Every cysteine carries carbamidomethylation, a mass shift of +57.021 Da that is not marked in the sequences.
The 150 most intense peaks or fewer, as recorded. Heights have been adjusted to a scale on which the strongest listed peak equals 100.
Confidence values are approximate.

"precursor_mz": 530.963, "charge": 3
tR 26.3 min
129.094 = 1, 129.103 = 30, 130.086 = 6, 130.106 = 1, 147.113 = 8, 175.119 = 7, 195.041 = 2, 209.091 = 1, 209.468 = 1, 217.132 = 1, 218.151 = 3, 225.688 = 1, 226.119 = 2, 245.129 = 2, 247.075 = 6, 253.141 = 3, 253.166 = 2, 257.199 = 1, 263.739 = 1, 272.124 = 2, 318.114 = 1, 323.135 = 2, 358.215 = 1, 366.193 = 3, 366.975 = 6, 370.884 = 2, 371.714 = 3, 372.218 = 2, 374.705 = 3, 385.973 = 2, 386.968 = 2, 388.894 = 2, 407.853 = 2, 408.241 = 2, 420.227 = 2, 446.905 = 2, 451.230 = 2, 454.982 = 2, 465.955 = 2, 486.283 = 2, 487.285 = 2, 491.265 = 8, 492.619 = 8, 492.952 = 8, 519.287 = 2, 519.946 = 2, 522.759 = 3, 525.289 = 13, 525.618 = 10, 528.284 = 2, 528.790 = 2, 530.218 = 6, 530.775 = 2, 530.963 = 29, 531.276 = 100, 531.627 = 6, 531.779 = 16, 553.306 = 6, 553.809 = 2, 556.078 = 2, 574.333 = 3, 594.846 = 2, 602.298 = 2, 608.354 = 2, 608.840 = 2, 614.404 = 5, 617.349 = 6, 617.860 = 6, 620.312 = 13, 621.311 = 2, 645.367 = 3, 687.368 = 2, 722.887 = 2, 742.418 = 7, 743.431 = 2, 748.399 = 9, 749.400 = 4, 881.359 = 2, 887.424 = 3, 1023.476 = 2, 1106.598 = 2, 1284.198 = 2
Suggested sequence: DNKKPFIKEAAMAK, confident
Explained intensity: 41%; Bonds covered: 9 of 13; Species: Homo sapiens; Observed mass: 1589.867 Da
Peak assignments: {"129.103": "y1-H2O", "130.086": "y1-NH3", "130.106": "y1-H2O 13C", "147.113": "y1", "218.151": "y2", "272.124": "int(EAA)", "358.215": "int(PFI)", "366.193": "y7-NH3++", "374.705": "y7++", "420.227": "y4", "486.283": "b8++", "491.265": "y5", "492.619": "y13+++", "492.952": "y13+++ 13C", "525.289": "p-NH3+++", "530.963": "p+++", "553.306": "y10++", "553.809": "y10++ 13C", "602.298": "y6-H2O", "608.354": "y11-H2O++", "608.840": "y11-NH3++", "617.349": "y11++", "620.312": "y6", "621.311": "y6 13C", "687.368": "b12++", "722.887": "b13++", "748.399": "y7", "749.400": "y7 13C"}

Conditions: The specimen is from Homo sapiens. The peptides come from proteins digested with trypsin. Peptides were fragmented with HCD.